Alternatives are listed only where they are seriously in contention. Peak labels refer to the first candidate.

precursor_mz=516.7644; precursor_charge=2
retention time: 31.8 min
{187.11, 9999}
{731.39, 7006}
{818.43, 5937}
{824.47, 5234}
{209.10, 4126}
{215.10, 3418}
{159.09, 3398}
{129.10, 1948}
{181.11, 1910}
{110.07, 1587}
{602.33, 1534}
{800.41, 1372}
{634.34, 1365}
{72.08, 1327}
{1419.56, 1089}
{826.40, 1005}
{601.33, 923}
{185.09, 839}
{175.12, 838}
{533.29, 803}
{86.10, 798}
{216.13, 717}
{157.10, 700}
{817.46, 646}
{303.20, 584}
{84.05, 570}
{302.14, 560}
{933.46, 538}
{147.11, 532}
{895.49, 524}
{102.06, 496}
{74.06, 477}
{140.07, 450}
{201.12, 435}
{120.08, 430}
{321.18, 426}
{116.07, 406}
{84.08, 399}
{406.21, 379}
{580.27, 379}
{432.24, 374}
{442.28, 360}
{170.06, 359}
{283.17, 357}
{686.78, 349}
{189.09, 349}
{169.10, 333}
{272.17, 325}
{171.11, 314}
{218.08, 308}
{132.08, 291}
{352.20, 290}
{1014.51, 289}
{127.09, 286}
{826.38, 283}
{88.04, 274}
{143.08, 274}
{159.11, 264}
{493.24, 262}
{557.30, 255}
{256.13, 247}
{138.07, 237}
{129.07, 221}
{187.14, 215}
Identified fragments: imm. V at 72.08, imm. T at 74.06, imm. E-H2O at 84.05, imm. K-NH3 at 84.08, a1 at 88.04, imm. E at 102.06, y1-H2O at 129.10, y1 at 147.11, int(GV) at 157.10, int(SP) at 185.09, a2 at 187.11, b2 at 215.10, b3 at 302.14, y3 at 303.20, y4 at 432.24, y5 at 533.29, y6 at 634.34, y7 at 731.39, y8-H2O at 800.41, y8 at 818.43
Proposed peptide: DVSPTTEGVK
Confidence in the match: very strong, 99%
PTMs: none
Formula: C43H73N11O18
Intensity explained: 53%
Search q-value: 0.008
Source protein: Tripartite motif-containing protein 2 (TRIM2, Q9C040)
Taxon: Homo sapiens
Precursor neutral mass: 1031.514 Da
Residues the ladder does not order: D1-V2, G8-V9

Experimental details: The sample under study is from Homo sapiens. Sample conditions: extract: MHC class I immunoprecipitated peptides. The peptides were not produced by a protease digestion step. The data come from orbitrap.